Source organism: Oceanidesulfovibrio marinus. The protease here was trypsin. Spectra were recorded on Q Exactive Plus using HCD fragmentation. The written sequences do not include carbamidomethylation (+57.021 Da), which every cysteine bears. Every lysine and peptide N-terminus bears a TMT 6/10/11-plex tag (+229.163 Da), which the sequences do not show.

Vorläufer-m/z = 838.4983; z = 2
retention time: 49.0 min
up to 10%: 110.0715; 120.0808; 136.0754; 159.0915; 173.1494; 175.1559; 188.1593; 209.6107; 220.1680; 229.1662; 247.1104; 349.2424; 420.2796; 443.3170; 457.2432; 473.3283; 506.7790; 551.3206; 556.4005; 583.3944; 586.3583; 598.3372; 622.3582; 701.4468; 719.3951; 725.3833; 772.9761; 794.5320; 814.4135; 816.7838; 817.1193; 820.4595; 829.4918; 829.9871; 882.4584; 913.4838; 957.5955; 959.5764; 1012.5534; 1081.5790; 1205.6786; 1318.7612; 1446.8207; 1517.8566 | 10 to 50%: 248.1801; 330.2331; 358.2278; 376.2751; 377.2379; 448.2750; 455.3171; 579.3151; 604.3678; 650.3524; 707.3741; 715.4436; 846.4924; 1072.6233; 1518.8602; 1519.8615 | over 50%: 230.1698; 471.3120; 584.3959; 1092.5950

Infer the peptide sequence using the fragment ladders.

Neutral mass 1674.982 Da (precursor m/z 838.4983, 2+).

With water plus a proton (19.018) as the starting point, the y ladder from the C-terminus reads:
y2 247.1104: +228.0926 = a mass that would fit D + L/I, or E + V, or M + P, or N + N
y3 604.3678: +357.2574 = K(+229.16)
y4 719.3951: +115.0273 = D
y5 882.4584: +163.0633 = Y
y7 1092.5950: +210.1366 = a mass that would fit L/I + P
y8 1205.6786: +113.0836 = L/I
y9 1318.7612: +113.0826 = L/I
MH+ - last y ion: 357.23 = Q with the terminal +229.16

b-ion ladder, read starting at the N-terminus, from a single proton (1.007):
b1 358.2278: +357.2205 = Q with the terminal +229.16
b2 471.3120: +113.0842 = L/I
b3 584.3959: +113.0839 = L/I
b5 794.5320: +210.1361 = a mass that would fit L/I + P
b6 957.5955: +163.0635 = Y
b7 1072.6233: +115.0278 = D
Spacing between the final b ion and MH+ minus water: 585.36 = an unread stretch

These singly charged ions give only part of the sequence: QLL[210.1361]YDK[228.0926]. Any L could be I.

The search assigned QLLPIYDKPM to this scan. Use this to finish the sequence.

210.1361 = PI (calculated 210.137)
228.0926 = PM (calculated 228.093)
Calculated mass 1674.978 Da; observed 1674.982 Da.

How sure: secure, 99%
What each peak is:
- 136.0754: imm. Y
- 230.1698: cleaved tag
- 247.1104: y2
- 330.2331: a1
- 358.2278: b1
- 443.3170: a2
- 455.3171: int(KP)
- 471.3120: b2
- 556.4005: a3
- 584.3959: b3
- 586.3583: y3-H2O
- 604.3678: y3
- 715.4436: b8++
- 719.3951: y4
- 794.5320: b5
- 829.4918: parent-H2O++
- 829.9871: parent-NH3++
- 846.4924: int(PIYDK)
- 882.4584: y5
- 957.5955: b6
- 1072.6233: b7
- 1092.5950: y7
- 1205.6786: y8
- 1318.7612: y9